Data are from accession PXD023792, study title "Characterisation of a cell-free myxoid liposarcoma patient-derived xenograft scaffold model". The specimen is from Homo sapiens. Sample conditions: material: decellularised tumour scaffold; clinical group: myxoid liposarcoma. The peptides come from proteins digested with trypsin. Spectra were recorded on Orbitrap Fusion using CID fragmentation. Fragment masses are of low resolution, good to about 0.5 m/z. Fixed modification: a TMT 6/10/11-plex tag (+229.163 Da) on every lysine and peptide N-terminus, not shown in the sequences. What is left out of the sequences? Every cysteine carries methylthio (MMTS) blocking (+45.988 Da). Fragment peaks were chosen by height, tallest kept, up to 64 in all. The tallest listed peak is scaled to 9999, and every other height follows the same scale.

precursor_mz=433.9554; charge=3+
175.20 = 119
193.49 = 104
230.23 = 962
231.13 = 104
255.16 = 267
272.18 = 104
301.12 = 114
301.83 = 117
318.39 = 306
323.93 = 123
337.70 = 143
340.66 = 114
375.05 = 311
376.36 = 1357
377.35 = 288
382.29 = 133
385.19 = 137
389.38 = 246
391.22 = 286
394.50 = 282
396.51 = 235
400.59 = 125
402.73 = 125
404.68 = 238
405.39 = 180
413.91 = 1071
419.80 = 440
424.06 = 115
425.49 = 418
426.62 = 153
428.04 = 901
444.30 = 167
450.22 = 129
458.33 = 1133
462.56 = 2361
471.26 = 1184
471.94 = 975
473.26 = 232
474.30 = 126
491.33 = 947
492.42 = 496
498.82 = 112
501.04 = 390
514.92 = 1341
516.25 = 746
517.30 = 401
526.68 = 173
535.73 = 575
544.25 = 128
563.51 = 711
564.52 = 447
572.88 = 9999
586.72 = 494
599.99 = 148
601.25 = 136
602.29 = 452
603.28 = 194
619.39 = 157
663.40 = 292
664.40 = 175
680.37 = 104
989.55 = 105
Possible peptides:
* SKLQLPR (0.90)
PTMs: only the fixed ones
Molecular formula: C53[13C]8H108N14[15N]2O14
Calculated mass: 1298.8440 Da
Precursor mass error: +0.3 ppm
Intensity explained: 13%
Bond coverage: 4 of 6
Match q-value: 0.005
Protein: Plasminogen receptor (KT) (PLGRKT, Q9HBL7)
Protein positions: 119-125
Taxon: Homo sapiens
What each peak is:
255.16,y2-17
394.50,b3^2
428.04,precursor-18^3
458.33,b4^2
514.92,b5^2
563.51,b6^2